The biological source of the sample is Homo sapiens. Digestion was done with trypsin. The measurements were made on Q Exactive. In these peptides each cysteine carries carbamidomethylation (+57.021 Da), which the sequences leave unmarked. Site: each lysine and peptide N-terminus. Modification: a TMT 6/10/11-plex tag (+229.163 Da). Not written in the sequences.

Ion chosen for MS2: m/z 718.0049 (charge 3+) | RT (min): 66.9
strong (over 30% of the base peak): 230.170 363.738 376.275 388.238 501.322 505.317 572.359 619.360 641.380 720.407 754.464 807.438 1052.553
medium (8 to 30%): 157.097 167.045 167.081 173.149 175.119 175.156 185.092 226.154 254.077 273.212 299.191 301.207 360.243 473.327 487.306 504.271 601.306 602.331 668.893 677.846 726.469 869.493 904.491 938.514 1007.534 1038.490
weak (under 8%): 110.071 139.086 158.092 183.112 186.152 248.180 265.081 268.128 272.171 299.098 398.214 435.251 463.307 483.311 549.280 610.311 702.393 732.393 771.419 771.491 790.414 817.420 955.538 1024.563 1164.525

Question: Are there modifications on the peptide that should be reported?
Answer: Affirmative: phosphorylation on S5 and phosphorylation on S8.

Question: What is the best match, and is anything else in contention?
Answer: ASLAS(+79.97)LDS(+79.97)NPSTNEK
Posterior probability: 0.99

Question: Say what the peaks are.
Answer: 157.10 = int. PS-CO; 167.08 = int. PS-H2O; 185.09 = int. PS; 230.17 = intact tag; 273.21 = a1+; 301.21 = b1+; 360.24 = a2+; 376.28 = y1+; 388.24 = b2+; 473.33 = a3+; 483.31 = b3-H2O+; 487.31 = y2-H2O+; 501.32 = b3+; 505.32 = y2+; 572.36 = b4+; 602.33 = y3-NH3+; 619.36 = y3+; 641.38 = b5-H3PO4+; 702.39 = y4-H2O+; 720.41 = y4+; 754.46 = b6-H3PO4+; 790.41 = y5-NH3+; 807.44 = y5+; 869.49 = b7-H3PO4+; 904.49 = y6+

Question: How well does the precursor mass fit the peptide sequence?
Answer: Using the theoretical m/z of 718.0041, one obtains an error of +1.2 ppm.